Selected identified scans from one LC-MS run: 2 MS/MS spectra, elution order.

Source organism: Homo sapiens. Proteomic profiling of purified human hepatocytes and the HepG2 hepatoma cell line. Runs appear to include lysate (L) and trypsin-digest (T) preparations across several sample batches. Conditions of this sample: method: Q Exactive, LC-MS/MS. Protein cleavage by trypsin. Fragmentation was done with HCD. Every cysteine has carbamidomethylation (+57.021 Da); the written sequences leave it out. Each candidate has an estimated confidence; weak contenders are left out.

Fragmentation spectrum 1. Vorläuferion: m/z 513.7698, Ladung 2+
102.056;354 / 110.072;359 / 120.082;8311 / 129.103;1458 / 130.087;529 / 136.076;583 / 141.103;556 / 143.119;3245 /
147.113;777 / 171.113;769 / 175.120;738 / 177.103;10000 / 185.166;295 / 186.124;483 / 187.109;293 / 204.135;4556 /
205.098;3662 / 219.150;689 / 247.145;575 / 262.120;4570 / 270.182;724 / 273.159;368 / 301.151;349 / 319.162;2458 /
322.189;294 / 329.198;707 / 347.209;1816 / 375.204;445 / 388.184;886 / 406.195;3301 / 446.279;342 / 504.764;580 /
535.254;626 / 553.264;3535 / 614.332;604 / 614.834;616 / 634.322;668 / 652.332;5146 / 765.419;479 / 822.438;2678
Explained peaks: 120.082: imm(F), 129.103: y1-H2O, 130.087: y1-NH3, 143.119: internal GI-CO, 147.113: y1, 171.113: internal GI, 177.103: a2, 186.124: y2-H2O, 187.109: y2-NH3, 204.135: y2, 205.098: b2, 219.150: internal VF-CO, 247.145: internal VF, 262.120: b3, 270.182: internal GIV, 301.151: y3-H2O, 319.162: y3, 347.209: a4, 375.204: b4, 388.184: y4-H2O, 406.195: y4, 504.764: precursor-H2O^2, 535.254: y5-H2O, 553.264: y5, 634.322: y6-H2O, 652.332: y6, 765.419: y7, 822.438: y8
Match: GFGIVFSN[Deamidated]GK, very high, 99%

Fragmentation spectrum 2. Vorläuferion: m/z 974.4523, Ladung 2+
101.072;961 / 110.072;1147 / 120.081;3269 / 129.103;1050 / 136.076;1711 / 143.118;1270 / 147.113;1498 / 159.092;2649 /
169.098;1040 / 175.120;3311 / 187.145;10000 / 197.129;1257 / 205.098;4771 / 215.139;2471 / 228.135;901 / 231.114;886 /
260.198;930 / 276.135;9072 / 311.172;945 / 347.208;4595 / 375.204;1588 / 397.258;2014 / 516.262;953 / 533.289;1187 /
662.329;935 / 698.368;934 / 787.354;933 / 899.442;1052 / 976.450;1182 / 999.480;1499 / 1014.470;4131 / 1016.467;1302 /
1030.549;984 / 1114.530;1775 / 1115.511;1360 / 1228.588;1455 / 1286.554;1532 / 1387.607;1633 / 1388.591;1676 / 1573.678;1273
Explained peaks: 110.072: imm(H), 120.081: imm(F), 129.103: y1-H2O, 147.113: y1, 159.092: imm(W), 205.098: b2, 228.135: internal GAV, 260.198: y2, 276.135: b3, 347.208: a4, 375.204: b4, 397.258: y3, 662.329: b6, 698.368: y5, 787.354: y13^2, 999.480: y8, 1114.530: y9, 1286.554: y11, 1387.607: y12, 1573.678: y13
Match: FGAVWTGDN[Deamidated]TAEWDHLK, very high, 99%